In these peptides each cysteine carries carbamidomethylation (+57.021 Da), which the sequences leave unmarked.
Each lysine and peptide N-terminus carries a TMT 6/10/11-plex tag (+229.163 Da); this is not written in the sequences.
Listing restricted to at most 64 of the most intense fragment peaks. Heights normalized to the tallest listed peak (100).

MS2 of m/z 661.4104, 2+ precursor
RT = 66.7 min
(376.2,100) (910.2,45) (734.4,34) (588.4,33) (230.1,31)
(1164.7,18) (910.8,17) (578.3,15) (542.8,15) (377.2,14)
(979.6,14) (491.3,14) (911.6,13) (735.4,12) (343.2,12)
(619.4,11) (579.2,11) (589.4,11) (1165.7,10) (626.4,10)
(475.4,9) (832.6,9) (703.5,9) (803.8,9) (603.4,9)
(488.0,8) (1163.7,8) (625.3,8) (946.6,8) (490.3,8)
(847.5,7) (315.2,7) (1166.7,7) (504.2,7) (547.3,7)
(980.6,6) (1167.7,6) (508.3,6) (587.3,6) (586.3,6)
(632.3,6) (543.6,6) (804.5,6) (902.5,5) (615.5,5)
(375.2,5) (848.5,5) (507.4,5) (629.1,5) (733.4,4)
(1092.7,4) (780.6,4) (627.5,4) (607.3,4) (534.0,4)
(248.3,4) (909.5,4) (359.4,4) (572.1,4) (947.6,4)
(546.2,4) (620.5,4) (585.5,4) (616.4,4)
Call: LFEDLVK
How sure: very high
PTMs: only the fixed ones
Matched intensity: 45%
Backbone bonds with an ion: 6 of 6
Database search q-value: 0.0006
Protein match: Nucleotide-diphospho-sugar transferase domain-containing protein (PECAL_1P22430, A0A8J2S7E6)
Species: Pelagomonas calceolata
Observed mass: 1320.806 Da
Order not fixed by the main ion series: none
Matched peaks:
315.2,a1
343.2,b1
376.2,y1
377.2,y1 M+1
475.4,y2
490.3,b2
588.4,y3
589.4,y3 M+1
619.4,b3
620.5,b3 M+1
703.5,y4
734.4,b4
735.4,b4 M+1
832.6,y5
847.5,b5
848.5,b5 M+1
946.6,b6
947.6,b6 M+1
979.6,y6
980.6,y6 M+1

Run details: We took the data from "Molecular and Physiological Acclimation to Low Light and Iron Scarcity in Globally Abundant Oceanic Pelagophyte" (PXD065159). The sample originates from Pelagomonas calceolata. Proteolytic enzyme: trypsin. Acquired on LTQ Orbitrap Velos with CID. Low-resolution MS/MS; allow 0.5 m/z on fragment masses.